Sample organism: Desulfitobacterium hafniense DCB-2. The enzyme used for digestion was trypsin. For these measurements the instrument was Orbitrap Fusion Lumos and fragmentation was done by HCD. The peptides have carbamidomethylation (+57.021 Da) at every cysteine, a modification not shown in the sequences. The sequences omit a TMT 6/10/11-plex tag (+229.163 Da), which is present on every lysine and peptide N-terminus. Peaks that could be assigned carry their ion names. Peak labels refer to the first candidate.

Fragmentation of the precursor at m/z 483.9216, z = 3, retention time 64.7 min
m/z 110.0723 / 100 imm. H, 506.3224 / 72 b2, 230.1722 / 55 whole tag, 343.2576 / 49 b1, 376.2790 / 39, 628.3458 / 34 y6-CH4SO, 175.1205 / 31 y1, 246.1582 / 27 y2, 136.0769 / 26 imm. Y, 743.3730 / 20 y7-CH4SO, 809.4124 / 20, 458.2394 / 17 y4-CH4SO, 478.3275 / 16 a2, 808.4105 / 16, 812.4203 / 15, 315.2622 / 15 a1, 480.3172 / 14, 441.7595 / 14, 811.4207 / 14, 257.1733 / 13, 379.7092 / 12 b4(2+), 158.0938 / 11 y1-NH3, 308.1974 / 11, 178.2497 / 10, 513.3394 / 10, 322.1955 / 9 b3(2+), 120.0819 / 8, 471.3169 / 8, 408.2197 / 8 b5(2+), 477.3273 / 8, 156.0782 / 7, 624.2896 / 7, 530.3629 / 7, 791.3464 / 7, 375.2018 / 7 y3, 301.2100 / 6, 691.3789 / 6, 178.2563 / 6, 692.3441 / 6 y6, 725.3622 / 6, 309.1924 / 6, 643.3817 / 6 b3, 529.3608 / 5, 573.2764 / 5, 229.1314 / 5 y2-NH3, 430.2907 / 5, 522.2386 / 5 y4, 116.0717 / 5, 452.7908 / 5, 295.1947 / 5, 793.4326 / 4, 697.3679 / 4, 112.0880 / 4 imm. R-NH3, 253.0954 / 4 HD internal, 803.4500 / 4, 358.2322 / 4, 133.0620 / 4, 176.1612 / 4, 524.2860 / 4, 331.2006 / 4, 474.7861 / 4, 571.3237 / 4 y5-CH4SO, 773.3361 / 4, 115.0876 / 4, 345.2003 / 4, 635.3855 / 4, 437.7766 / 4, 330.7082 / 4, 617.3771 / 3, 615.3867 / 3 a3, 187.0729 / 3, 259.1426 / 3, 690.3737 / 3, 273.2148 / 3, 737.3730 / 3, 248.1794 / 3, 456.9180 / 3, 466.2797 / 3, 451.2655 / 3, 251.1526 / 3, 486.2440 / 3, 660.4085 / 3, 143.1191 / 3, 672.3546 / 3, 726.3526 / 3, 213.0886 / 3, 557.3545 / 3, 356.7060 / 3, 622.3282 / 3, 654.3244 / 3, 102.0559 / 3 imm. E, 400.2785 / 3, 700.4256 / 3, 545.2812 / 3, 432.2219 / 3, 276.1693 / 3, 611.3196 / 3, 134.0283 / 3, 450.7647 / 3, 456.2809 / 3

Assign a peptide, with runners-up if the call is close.
#1 LYHDGLM(+15.99)EAR (confident, 99%)

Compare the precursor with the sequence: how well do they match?
Using the theoretical m/z of 483.9168, one obtains an error of +10.0 ppm.

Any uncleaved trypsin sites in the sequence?
No, none.